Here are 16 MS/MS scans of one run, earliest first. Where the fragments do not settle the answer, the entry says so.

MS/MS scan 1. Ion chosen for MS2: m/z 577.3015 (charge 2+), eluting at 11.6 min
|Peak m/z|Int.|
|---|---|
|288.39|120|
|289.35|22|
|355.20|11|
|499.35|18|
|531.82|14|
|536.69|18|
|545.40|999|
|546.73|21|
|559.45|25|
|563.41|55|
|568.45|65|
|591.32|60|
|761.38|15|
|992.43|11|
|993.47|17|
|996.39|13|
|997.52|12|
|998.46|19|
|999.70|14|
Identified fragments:
b(3)	591.32
b(5)	761.38
y(5)-H2O	545.40
prec-H2O^2	568.45
What it could be:
1. [+304.2071]-GNDAVM[+15.9949]AR	90%
Taxon: Homo sapiens | Neutral mass: 1152.588 Da

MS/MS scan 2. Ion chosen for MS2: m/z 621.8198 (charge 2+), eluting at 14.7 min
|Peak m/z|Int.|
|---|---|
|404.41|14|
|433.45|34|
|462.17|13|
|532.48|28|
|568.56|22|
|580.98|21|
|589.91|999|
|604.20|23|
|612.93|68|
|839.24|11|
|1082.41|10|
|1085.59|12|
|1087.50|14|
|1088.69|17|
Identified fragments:
prec-H2O^2	612.93
What it could be:
1. [+304.2071]-VTM[+15.9949]EEASR	90%
Taxon: Homo sapiens | Neutral mass: 1241.625 Da

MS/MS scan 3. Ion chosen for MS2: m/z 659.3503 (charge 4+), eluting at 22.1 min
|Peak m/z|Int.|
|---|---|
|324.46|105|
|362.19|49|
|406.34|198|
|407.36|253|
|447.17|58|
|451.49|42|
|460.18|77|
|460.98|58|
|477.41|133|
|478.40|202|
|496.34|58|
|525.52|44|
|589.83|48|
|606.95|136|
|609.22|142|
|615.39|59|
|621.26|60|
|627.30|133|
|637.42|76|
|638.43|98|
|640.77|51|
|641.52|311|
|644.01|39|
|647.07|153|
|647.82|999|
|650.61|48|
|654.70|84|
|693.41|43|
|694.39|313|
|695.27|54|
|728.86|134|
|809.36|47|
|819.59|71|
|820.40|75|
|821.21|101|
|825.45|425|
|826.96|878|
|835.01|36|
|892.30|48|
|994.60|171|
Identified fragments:
y(1)	451.49
b(1)	362.19
b(14)^2	821.21
What it could be:
1. [+304.2071]-GVMGGQSAGPQHTEAETIQK[+304.2071]	90%
Taxon: Homo sapiens | Neutral mass: 2633.372 Da

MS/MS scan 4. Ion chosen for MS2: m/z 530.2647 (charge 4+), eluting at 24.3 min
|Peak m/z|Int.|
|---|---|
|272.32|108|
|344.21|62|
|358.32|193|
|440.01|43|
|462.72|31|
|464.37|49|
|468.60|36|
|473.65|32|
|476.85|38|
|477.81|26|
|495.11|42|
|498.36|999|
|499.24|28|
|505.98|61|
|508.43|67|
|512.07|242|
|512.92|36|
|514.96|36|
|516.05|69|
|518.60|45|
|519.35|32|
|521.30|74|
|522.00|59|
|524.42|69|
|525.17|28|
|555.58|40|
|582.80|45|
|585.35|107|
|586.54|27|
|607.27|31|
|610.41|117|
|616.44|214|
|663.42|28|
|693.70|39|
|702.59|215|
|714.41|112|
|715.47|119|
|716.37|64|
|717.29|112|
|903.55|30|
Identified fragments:
y(2)	272.32
y(5)	585.35
y(13)^2	702.59
b(2)	555.58
b(3)	715.47
b(3)^2	358.32
b(11)^3	512.07
b(14)^3	616.44
y(5) M+1	586.54
b(3) M+1	716.37
What it could be:
1. [+304.2071]-LHC[+57.0215]PAAPEHTDPSEPR	90%
Taxon: Homo sapiens | Neutral mass: 2117.030 Da

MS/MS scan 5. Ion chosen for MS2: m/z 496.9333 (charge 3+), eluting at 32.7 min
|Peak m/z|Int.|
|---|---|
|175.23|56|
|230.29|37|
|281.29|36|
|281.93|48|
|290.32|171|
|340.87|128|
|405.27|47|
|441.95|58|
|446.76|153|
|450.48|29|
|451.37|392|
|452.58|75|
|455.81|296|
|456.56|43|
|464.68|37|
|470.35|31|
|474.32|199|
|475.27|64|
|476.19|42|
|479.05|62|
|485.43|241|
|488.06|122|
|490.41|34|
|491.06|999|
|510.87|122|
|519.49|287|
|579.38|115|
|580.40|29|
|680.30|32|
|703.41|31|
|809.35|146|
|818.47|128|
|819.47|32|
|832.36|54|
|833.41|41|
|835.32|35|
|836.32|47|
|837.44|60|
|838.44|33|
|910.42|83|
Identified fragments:
y(1)	451.37
y(2)	579.38
y(2)^2	290.32
b(3)	680.30
b(4)	809.35
b(5)	910.42
b(5)^2	455.81
b(5)-H2O^2	446.76
b(6)-H2O^2	510.87
y(3)^2 or b(3)^2	340.87
prec-H2O^3	491.06
y(2) M+1	580.40
What it could be:
1. [+304.2071]-MEDETQK[+304.2071]	90%
Taxon: Homo sapiens | Neutral mass: 1487.778 Da

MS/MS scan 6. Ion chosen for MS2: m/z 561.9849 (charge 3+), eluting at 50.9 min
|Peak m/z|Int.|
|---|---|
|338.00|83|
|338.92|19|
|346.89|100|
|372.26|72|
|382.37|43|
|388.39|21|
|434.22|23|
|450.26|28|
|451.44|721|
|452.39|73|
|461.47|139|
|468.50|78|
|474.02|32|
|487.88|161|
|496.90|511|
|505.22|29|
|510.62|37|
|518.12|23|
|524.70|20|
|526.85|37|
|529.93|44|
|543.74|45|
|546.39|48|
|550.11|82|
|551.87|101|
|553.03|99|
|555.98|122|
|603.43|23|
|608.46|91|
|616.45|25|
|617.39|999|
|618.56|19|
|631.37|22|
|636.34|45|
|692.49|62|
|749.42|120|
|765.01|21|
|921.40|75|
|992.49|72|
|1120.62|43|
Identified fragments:
y(1)	451.44
y(3)	692.49
y(3)^2	346.89
y(4)^2	382.37
b(5)	921.40
b(5)^2	461.47
b(6)	992.49
b(6)^2	496.90
b(7)	1120.62
b(8)^2	617.39
y(1)-NH3	434.22
y(2)-H2O	546.39
b(6)-H2O^2	487.88
b(7)-H2O^2	551.87
b(8)-H2O^2	608.46
prec-H2O^3	555.98
What it could be:
1. [+304.2071]-QEEETAQLK[+304.2071]	95%
Taxon: Homo sapiens | Neutral mass: 1682.933 Da

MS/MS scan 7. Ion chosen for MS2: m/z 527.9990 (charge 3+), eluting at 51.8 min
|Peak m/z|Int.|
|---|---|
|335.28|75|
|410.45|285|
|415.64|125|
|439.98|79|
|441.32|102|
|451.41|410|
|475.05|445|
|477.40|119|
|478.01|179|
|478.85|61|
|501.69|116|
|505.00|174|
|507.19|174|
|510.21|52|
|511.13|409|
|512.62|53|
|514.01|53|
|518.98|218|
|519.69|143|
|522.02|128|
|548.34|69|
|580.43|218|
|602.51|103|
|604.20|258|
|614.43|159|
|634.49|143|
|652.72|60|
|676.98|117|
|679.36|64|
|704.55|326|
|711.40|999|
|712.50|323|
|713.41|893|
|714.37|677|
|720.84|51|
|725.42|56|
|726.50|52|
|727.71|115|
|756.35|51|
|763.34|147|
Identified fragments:
y(4)^2	410.45
y(5)^2	475.05
b(3)	634.49
b(4)	763.34
b(7)^2	704.55
a(2)	477.40
prec-H2O^3	522.02
What it could be:
1. [+304.2071]-SIEEVIK[+304.2071]R	95%
Taxon: Homo sapiens | Neutral mass: 1580.975 Da

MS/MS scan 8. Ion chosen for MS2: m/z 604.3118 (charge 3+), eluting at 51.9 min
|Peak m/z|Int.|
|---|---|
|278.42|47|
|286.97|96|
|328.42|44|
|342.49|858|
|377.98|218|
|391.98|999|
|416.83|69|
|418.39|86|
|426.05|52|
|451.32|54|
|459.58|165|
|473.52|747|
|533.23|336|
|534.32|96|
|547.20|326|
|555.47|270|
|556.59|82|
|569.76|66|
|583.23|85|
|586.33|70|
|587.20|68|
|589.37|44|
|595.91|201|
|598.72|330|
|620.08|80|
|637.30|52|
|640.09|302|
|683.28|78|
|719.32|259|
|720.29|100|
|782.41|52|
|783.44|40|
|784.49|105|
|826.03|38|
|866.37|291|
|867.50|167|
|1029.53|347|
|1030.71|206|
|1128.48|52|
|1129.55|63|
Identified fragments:
y(4)	533.23
y(6)	719.32
y(7)	866.37
y(8)	1029.53
y(9)	1128.48
b(1)	418.39
b(2)	555.47
b(2)^2	278.42
b(3)	683.28
b(3)^2	342.49
b(4)	782.41
b(4)^2	391.98
b(5)^2	473.52
b(6)^2	547.20
b(8)^2	640.09
y(5)-H2O	586.33
prec-H2O^3	598.72
y(4) M+1	534.32
b(2) M+1	556.59
y(6) M+1	720.29
y(7) M+1	867.50
y(8) M+1	1030.71
What it could be:
1. [+304.2071]-LHQVYFDAPTC[+57.0215]R	99%
Taxon: Homo sapiens | Neutral mass: 1809.914 Da

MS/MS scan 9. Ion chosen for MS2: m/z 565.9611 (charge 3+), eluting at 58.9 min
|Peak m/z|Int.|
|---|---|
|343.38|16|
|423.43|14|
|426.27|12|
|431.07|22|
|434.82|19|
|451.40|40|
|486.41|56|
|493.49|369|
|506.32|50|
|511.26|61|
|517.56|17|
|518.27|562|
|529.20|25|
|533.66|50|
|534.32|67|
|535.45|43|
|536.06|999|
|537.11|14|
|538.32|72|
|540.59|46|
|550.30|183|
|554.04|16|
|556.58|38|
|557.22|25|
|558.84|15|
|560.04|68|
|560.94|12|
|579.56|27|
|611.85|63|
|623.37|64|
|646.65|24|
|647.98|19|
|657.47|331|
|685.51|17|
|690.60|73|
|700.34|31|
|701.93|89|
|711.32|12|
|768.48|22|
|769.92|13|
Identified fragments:
y(1)	451.40
y(2)	538.32
b(6)^2	506.32
b(8)^2	623.37
a(2)	550.30
What it could be:
1. [+304.2071]-LC[+57.0215]SDAC[+57.0215]FSK[+304.2071]	90%
Neutral mass: 1694.861 Da

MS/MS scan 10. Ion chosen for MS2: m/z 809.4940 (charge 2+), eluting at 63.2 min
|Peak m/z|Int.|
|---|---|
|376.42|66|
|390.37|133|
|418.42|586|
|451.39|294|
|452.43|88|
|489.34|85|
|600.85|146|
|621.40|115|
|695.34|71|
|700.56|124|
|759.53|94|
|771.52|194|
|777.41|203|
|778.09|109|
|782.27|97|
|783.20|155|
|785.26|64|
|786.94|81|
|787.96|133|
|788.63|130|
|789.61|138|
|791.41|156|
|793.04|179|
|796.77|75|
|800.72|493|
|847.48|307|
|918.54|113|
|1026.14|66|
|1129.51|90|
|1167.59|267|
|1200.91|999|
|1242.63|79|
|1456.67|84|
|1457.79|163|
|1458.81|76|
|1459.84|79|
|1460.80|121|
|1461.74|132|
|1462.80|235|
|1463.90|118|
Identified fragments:
y(1)	451.39
y(3)	621.40
y(5)	847.48
y(6)	918.54
y(9)	1200.91
y(9)^2	600.85
b(1)	418.42
b(4)	700.56
b(5)	771.52
b(9)	1167.59
a(1)	390.37
prec-H2O^2	800.72
y(1) M+1	452.43
What it could be:
1. [+304.2071]-LPGQAPEGLK[+304.2071]	99%
Taxon: Homo sapiens | Neutral mass: 1616.973 Da

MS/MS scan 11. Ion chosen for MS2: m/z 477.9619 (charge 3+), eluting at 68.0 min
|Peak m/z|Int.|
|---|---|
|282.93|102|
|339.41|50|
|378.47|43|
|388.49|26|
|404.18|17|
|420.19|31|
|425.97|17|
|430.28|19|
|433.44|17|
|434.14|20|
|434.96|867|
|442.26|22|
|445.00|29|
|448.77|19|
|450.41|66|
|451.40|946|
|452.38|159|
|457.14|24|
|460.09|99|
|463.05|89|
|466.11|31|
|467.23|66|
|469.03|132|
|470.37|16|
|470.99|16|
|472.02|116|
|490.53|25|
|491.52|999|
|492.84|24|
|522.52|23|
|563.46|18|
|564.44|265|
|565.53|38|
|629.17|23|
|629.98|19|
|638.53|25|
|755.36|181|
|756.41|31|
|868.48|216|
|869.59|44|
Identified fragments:
y(1)	451.40
y(2)	564.44
y(2)^2	282.93
b(5)	868.48
b(5)^2	434.96
b(6)^2	491.52
prec-H2O^3	472.02
b(5) M+1	869.59
What it could be:
1. [+304.2071]-FISSELK[+304.2071]	80%
2. [+304.2071]-SYAELIK[+304.2071]	10%
More than one sequence is compatible with the scan.
Neutral mass: 1430.864 Da

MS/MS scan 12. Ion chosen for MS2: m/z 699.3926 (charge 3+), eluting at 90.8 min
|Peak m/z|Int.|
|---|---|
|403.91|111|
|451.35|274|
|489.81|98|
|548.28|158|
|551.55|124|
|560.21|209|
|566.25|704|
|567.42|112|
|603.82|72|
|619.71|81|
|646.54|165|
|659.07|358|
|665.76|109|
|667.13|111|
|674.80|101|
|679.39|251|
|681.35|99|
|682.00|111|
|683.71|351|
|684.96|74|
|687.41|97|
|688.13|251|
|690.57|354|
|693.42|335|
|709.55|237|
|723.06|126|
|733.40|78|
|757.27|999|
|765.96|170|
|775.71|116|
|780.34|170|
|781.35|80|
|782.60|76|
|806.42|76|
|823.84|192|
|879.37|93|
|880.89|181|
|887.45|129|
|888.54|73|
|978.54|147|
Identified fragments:
y(1)	451.35
y(2)	566.25
y(3)	679.39
y(4)	780.34
y(10)^2	775.71
b(5)	887.45
b(8)^2	659.07
b(9)^2	709.55
b(10)^2	765.96
y(6)^2 or y(2)-H2O	548.28
prec-H2O^3	693.42
y(2) M+1	567.42
y(4) M+1	781.35
b(5) M+1	888.54
What it could be:
1. [+304.2071]-QLNLNNEWTLDK[+304.2071]	98%
Taxon: Homo sapiens | Neutral mass: 2095.156 Da

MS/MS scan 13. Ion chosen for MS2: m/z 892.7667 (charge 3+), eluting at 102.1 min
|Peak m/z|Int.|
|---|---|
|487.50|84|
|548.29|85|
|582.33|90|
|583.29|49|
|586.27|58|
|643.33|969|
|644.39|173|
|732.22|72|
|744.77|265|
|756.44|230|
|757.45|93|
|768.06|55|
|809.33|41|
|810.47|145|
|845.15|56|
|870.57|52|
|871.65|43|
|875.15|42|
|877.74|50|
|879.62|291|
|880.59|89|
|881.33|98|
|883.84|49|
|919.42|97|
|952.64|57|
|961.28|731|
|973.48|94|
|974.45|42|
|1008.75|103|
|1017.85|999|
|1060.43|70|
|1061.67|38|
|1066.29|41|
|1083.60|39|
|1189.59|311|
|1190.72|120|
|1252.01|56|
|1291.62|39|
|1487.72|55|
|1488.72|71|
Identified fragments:
y(5)	643.33
y(6)	756.44
y(7)	919.42
y(10)	1291.62
y(12)	1487.72
y(12)^2	744.77
b(2)	582.33
b(4)	810.47
b(5)	973.48
b(5)^2	487.50
b(6)	1060.43
b(7)	1189.59
b(12)^2	879.62
b(13)^2	961.28
b(14)^2	1017.85
b(15)^2	1066.29
b(12)-H2O^2	870.57
b(14)-H2O^2	1008.75
y(5) M+1	644.39
y(6) M+1	757.45
b(5) M+1	974.45
b(7) M+1	1190.72
What it could be:
1. [+304.2071]-YNPMYSEPVDQEYLPEELR	99%
Taxon: Homo sapiens | Neutral mass: 2675.278 Da

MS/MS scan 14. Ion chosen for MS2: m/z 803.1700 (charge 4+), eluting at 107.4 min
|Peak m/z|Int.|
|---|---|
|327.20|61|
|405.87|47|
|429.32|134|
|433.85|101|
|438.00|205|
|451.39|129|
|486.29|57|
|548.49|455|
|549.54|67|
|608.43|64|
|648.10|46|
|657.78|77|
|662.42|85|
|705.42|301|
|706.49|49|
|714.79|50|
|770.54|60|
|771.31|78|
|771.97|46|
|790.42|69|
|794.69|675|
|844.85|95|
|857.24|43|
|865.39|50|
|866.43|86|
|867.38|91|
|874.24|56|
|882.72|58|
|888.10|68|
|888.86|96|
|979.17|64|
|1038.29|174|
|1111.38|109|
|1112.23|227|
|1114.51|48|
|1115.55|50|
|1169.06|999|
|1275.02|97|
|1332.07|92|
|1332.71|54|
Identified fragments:
y(1)	451.39
y(2)	548.49
y(3)	662.42
y(5)^2	438.00
b(15)^2	1038.29
b(17)^2	1169.06
b(19)^2	1275.02
b(20)^2	1332.07
y(11)-H2O^2	790.42
b(12)-H2O^2	866.43
y(2) M+1	549.54
What it could be:
1. [+304.2071]-QFFMEDIVLANHPDIFNPDNPK[+304.2071]	90%
Taxon: Homo sapiens | Neutral mass: 3208.651 Da

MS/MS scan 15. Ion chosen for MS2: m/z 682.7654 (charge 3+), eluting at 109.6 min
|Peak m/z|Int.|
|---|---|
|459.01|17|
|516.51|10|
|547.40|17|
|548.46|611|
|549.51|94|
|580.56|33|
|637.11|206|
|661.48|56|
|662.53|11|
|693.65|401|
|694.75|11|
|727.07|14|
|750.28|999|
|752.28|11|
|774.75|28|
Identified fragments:
y(2)	548.46
y(3)	661.48
y(4)	774.75
b(8)^2	580.56
b(9)^2	637.11
b(10)^2	693.65
b(11)^2	750.28
y(2) M+1	549.51
y(3) M+1	662.53
What it could be:
1. [+304.2071]-GSLQILDQLLLPK[+304.2071]	90%
Taxon: Homo sapiens | Neutral mass: 2045.274 Da

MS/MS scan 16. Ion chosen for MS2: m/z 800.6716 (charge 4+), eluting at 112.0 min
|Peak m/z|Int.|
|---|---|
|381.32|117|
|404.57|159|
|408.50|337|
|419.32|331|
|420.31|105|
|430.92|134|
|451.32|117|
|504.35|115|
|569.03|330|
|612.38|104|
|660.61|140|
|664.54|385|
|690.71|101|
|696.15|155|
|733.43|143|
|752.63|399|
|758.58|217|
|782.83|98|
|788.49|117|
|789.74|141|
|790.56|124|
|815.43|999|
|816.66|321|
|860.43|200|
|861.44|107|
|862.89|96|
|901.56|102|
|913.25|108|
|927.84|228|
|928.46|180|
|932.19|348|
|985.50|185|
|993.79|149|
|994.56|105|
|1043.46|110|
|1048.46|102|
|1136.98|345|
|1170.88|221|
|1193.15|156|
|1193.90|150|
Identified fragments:
y(3)	419.32
y(7)	815.43
y(7)^2	408.50
y(8)	928.46
y(9)	985.50
y(16)^2	932.19
y(20)^2	1170.88
b(3)	664.54
b(5)	860.43
b(7)^2	569.03
b(15)^2	1043.46
b(17)^2	1136.98
b(18)^2	1193.15
y(3) M+1	420.31
b(5) M+1	861.44
What it could be:
1. [+304.2071]-VPYPVFESNPEFLYVEGLPEGIPFR	90%
Taxon: Homo sapiens | Neutral mass: 3198.657 Da

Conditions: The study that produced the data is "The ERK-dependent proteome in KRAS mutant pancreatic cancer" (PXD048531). The biological source of the sample is Homo sapiens. The digestion used trypsin. The fragmentation method was CID, and the measurements were made on Orbitrap Fusion Lumos. Fragment masses are of low resolution, good to about 0.5 m/z.